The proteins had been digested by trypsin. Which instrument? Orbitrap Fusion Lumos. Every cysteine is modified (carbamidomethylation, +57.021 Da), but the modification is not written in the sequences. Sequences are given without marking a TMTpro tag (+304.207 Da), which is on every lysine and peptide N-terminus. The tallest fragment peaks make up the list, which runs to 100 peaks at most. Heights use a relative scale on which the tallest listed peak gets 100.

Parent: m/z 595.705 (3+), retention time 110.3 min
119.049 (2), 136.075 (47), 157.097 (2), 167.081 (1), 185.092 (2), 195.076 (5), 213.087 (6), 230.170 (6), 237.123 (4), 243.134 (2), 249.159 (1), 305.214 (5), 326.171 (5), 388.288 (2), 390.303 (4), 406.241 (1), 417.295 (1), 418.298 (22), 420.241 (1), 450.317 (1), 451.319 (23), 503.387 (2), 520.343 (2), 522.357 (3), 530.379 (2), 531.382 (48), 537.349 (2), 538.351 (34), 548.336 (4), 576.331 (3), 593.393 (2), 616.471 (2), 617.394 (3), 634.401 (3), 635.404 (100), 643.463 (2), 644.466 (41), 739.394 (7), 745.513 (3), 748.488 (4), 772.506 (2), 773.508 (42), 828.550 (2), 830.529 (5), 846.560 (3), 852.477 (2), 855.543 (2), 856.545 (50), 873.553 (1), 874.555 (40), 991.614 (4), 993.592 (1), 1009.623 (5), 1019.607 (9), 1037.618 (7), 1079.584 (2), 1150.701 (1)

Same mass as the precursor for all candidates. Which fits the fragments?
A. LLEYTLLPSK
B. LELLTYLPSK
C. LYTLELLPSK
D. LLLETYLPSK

The answer is LLLETYLPSK, option D. A count of matched b and y ions gives 8 for A, 9 for B, 7 for C and 11 for D.

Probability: 99%
Interpreted peaks: 451.32 = y1 | 538.35 = y2 | 635.40 = y3 | 748.49 = y4 | 418.30 = b1 | 531.38 = b2 | 644.47 = b3 | 773.51 = b4 | 874.56 = b5 | 1037.62 = b6 | 1150.70 = b7 | 520.34 = y2-H2O | 617.39 = y3-H2O | 856.55 = b5-H2O | 1019.61 = b6-H2O | 390.30 = a1 | 503.39 = a2 | 616.47 = a3 | 745.51 = a4 | 846.56 = a5 | 1009.62 = a6 | 157.10 = internal-PS-CO | 167.08 = internal-PS-H2O | 185.09 = internal-PS | 243.13 = internal-LE | 136.08 = imm(Y) | 305.21 = whole tag
Likely also present: DGVYILDLAAK/3 at m/z 596.03, with 522.36 = y2 | 576.33 = b3 | 593.39 = y3 | 739.39 = b4 | 852.48 = b5